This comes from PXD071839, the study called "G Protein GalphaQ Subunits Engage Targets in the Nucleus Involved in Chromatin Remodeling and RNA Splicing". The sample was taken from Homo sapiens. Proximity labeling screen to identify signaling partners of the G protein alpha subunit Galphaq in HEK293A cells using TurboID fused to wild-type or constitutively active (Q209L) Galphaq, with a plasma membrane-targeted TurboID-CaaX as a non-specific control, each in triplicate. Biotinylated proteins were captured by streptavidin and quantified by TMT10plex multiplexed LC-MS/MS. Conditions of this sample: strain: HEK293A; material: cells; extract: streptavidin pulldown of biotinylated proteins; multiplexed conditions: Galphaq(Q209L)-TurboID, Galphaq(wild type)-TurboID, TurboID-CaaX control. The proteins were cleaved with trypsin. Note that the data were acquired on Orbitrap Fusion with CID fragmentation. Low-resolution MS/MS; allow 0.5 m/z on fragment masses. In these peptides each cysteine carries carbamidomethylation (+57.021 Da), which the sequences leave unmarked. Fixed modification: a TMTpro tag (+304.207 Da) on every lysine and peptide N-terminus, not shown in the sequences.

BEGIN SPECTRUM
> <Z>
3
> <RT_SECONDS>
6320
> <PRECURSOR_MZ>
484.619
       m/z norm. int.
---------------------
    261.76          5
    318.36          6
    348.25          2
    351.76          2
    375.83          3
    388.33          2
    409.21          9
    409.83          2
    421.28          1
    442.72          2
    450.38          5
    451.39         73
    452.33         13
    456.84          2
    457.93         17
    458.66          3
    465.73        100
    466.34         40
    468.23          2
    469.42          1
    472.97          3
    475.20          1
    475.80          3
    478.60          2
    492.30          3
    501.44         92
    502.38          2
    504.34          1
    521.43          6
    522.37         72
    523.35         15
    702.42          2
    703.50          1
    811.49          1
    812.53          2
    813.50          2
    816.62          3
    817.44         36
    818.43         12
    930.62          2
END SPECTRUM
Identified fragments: 261.76 [y2++]; 318.36 [y3++]; 375.83 [y4++]; 409.21 [b4++]; 451.39 [y1]; 452.33 [y1 isotope]; 465.73 [b5++]; 492.30 [b6-H2O++]; 501.44 [b6++]; 522.37 [y2]; 523.35 [y2 isotope]; 702.42 [b3]; 703.50 [b3 isotope]; 817.44 [b4]; 818.43 [b4 isotope]; 930.62 [b5]
Proposed peptide: YYADIAK
Confidence: secure
Alternatives: none
PTMs: only the fixed ones | Monoisotopic mass: 1450.8317 Da | Neutral mass: 1450.835 Da | Order not fixed by the main ion series: Y1-A3